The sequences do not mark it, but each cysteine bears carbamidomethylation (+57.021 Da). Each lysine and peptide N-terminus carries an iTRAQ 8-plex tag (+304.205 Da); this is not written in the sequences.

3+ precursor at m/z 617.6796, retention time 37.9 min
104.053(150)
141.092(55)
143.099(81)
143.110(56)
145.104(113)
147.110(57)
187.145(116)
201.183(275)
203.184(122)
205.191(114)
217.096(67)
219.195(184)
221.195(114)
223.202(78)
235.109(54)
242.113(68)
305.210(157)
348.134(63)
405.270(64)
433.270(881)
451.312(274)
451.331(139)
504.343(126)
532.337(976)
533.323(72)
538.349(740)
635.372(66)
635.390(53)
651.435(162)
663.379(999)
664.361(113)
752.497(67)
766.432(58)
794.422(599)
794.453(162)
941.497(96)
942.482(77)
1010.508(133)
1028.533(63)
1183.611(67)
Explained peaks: 451.312 = y1 +K, 538.349 = y2 +S, 651.435 = y3 +L, 752.497 = y4 +T, 433.270 = b1 +Q, 532.337 = b2 +V, 663.379 = b3 +M, 794.422 = b4 +M, 941.497 = b5 +F, 1028.533 = b6 +S, 1010.508 = b6-18, 405.270 = a1, 504.343 = a2, 635.390 = a3, 217.096 = int(FS-18), 235.109 = int(FS), 104.053 = immonium M, 305.210 = whole tag
Ranked matches:
  QVMMFSATLSK, 99%
Formula: C68[13C]14H139N19[15N]2O22S2 | Error: -4.6 ppm | Matched intensity: 72% | Bond coverage: 10 of 10

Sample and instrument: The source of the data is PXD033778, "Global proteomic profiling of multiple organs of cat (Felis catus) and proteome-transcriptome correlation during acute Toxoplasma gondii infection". Species sampled: Felis catus. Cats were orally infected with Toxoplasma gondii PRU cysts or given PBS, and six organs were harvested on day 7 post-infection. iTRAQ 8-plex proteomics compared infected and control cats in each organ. Experimental condition: time: 7 days post-infection. The protein sample was treated with trypsin for digestion. Acquired on TripleTOF 5600.